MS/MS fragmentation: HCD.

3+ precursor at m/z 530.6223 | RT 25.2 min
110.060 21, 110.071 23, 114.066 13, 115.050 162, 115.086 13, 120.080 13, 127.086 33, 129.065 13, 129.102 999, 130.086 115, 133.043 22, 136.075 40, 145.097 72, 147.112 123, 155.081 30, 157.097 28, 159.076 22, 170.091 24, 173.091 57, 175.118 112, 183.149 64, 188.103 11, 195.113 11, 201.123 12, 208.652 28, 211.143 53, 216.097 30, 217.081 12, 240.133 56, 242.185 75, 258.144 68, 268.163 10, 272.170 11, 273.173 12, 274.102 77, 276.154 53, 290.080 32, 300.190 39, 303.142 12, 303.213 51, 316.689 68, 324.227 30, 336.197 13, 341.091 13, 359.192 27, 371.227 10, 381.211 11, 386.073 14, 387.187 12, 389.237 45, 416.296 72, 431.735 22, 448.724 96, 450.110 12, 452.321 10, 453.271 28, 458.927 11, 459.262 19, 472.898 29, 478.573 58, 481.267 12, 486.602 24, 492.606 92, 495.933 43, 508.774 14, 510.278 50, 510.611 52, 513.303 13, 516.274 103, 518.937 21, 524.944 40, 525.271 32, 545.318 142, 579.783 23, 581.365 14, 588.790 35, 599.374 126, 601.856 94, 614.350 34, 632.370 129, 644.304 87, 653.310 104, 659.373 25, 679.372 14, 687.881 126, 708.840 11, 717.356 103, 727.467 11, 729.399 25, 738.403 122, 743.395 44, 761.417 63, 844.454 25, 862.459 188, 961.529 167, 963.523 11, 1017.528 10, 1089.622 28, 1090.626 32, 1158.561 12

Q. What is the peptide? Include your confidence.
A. (carb)-ATGDIKVTESEIKR
Probability: 99%

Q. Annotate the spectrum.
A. {"y7": 862.459, "y8": 961.529, "b1": 115.050, "y9²⁺": 545.318, "y5": 632.370, "y12²⁺": 687.881, "y13²⁺": 738.403, "y1": 175.118, "y10²⁺": 601.856, "y13³⁺": 492.606, "TGD internal": 274.102, "y3": 416.296, "y5²⁺": 316.689, "y6": 761.417, "y2": 303.213, "y6-H2O": 743.395, "p-NH3³⁺": 524.944, "y9 isotope": 1090.626, "b2": 216.097, "y9": 1089.622, "y3²⁺": 208.652, "y13-H2O²⁺": 729.399, "y11²⁺": 659.373, "y7-H2O": 844.454, "y7²⁺": 431.735, "y12-NH3²⁺": 679.372, "y8²⁺": 481.267, "TGDI internal": 387.187, "y4²⁺": 273.173, "y6²⁺": 381.211, "a2": 188.103, "EIK internal": 371.227}